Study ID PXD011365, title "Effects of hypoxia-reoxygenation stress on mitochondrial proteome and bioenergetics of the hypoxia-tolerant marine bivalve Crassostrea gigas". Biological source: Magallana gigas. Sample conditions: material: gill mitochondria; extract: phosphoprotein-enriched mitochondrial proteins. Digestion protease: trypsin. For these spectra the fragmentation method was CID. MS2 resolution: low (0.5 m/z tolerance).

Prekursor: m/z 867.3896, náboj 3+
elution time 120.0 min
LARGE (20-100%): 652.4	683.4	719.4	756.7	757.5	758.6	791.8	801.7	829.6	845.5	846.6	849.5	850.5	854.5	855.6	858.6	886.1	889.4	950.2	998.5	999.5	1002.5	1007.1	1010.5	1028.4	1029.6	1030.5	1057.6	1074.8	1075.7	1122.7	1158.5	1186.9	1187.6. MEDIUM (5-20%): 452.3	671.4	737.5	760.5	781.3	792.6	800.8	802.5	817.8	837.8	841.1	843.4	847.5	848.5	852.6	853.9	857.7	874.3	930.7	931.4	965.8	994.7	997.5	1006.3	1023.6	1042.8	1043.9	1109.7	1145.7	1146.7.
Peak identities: y4+ at 452.3, y6+ at 652.4, y7+ at 781.3, y9+ at 1028.4, y15++ at 845.5, y16++ at 874.3, y17++ at 930.7, b8+ at 854.5, y9-H2O+ at 1010.5, b21-H2O++ at 1109.7, y9+ 13C at 1029.6
Peptide: VDPTEQAIGC(pam)SDATLC(cam)SELSSSMK, 0.35 / none of these, 0.65
Measured neutral mass: 2599.147 Da